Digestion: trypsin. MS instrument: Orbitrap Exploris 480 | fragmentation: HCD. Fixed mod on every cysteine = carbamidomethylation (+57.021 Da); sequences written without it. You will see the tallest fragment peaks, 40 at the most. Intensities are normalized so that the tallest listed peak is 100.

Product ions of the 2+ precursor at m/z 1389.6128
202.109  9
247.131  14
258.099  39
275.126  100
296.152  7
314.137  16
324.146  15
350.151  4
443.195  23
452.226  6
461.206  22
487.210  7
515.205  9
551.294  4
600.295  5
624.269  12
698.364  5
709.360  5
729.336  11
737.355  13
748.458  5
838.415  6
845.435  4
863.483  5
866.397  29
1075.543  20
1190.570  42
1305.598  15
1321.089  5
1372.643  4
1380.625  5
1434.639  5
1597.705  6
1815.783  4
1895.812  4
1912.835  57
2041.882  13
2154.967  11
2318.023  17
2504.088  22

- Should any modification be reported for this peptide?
  Yes, modified as follows: formylation on S12.

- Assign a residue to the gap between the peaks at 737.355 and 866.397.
  A residue mass of 129.043, that of glutamate (E), matches the observed gap of 129.042.

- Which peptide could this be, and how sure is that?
  1. HHWYLEPSMYES(fo)DVMFFVYNR (prob. 0.90)

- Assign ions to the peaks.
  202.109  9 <none>
247.131  14 <a2>
258.099  39 <none>
275.126  100 <b2>
296.152  7 <int(HW-CO)>
314.137  16 <int(EPS)>
324.146  15 <int(HW)>
350.151  4 <int(WY)>
443.195  23 <b3-H2O>
452.226  6 <y3>
461.206  22 <b3>
487.210  7 <int(HWY)>
515.205  9 <none>
551.294  4 <y4>
600.295  5 <int(HWYL)>
624.269  12 <b4>
698.364  5 <y5>
709.360  5 <a5>
729.336  11 <none>
737.355  13 <b5>
748.458  5 <none>
838.415  6 <none>
845.435  4 <y6>
863.483  5 <none>
866.397  29 <b6>
1075.543  20 <y8>
1190.570  42 <y9>
1305.598  15 <y10>
1321.089  5 <y20++>
1372.643  4 <none>
1380.625  5 <none>
1434.639  5 <y11>
1597.705  6 <y12>
1815.783  4 <y14>
1895.812  4 <y15-NH3>
1912.835  57 <y15>
2041.882  13 <y16>
2154.967  11 <y17>
2318.023  17 <y18>
2504.088  22 <y19>

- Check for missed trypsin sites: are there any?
  Zero.

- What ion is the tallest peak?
  The peak at m/z 275.126 is the ion b2, which here means the first 2 residues (HH), charge 1+.